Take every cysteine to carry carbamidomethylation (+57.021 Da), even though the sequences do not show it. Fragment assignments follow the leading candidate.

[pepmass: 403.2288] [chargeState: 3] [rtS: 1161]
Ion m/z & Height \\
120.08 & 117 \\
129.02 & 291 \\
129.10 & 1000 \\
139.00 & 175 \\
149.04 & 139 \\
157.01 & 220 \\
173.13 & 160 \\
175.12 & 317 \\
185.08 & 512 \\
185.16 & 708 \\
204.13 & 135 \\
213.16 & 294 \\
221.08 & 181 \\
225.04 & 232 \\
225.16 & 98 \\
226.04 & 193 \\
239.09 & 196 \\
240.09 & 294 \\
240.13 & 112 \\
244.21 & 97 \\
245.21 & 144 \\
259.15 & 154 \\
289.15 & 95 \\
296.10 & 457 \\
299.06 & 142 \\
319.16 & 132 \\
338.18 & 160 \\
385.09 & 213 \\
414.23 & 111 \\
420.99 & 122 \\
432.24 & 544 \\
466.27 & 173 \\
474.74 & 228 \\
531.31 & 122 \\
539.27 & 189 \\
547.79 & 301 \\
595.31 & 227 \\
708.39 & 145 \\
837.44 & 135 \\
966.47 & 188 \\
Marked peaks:
y1+ +R 175.12
y2+ +Y 338.18
y3+ +K 466.27
y4+ +E 595.31
y5+ +I 708.39
y6+ +E 837.44
y7+ +E 966.47
y8++ +K 547.79
y4-H2O++ 289.15
y7-H2O++ 474.74
y8-NH3++ 539.27
b2-NH3+ 225.16
Proposed peptides: {"LKEEIEKYR": 0.99}
Mods: none | Formula: C54H90N14O17 | Calculated monoisotopic mass: 1206.6608 Da | Mass error: +3.1 ppm | Intensity explained: 24% | Cleavages seen: 8 of 8 | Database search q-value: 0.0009

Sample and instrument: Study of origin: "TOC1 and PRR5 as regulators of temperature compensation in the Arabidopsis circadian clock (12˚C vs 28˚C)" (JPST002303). The biological material was derived from Arabidopsis thaliana. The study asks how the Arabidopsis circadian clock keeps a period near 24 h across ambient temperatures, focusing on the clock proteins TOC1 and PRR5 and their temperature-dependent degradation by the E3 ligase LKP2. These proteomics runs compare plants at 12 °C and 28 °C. Protein digestion was performed with trypsin. For these measurements the instrument was Orbitrap Exploris 480 and fragmentation was done by HCD.